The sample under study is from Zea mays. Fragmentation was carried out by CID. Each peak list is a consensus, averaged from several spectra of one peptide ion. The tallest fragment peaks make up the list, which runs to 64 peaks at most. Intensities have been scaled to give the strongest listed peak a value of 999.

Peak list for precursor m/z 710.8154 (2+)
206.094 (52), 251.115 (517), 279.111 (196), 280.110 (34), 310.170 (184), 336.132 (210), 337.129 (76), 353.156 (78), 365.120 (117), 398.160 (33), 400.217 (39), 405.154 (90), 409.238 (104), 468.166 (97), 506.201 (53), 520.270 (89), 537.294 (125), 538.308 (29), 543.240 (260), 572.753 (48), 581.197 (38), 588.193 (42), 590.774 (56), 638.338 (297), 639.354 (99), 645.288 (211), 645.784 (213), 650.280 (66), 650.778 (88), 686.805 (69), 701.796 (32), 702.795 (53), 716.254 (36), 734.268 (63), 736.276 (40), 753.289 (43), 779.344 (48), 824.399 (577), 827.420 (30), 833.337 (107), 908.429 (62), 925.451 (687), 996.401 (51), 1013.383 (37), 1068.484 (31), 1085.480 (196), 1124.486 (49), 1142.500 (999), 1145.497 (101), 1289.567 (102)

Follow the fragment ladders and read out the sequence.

The precursor at m/z 710.8154 with charge 2+ has a neutral mass of 1419.616 Da.

y ladder, starting at 19.018 for water plus a proton, read from the C-terminus:
y2 310.170: +291.152 = a gap (could be K + Y, in either order)
y3 409.238: +99.068 = V
y4 537.294: +128.056 = Q
y5 638.338: +101.044 = T
y 824.399: +186.061 = a gap (could be W, or A + D, or E + G, in either order)
y 925.451: +101.052 = T
y 1085.480: +160.029 = a gap (could be C + G, in either order)
y 1142.500: +57.020 = G
y 1289.567: +147.067 = F
Intact peptide (MH+) less the final y ion: 131.06 = M

With a proton (1.007) as the starting point, the b ladder from the N-terminus reads:
b2 279.111: +278.104 = a gap (could be D + Y, or F + M, in either order)
b3 336.132: +57.021 = G

Partial sequence: MFG[160.029]T[186.061]TQV[291.152].

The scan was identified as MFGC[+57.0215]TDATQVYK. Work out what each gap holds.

- C[+57.0215]: calculated 160.031, observed 160.029
- DA: calculated 186.064, observed 186.061
- YK: calculated 291.158, observed 291.152
Calculated mass 1419.616 Da; observed 1419.616 Da.

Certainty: high, 99%
Peak annotations: 1142.500: y_10, 925.451: y_8, 824.399: y_7, 251.115: a_2, 638.338: y_5, 543.240: y_9^2+, 645.784: y_11^2+ 13C, 645.288: y_11^2+, 336.132: b_3, 279.111: b_2, 1085.480: y_9, 310.170: y_2, 537.294: y_4, 365.120: int FGC[+57.0215], 409.238: y_3, 1289.567: y_11, 520.270: y_4-17, 908.429: y_8-17, 1124.486: y_10-18, 400.217: int ATQV, 280.110: b_2 13C, 701.796: p-18^2+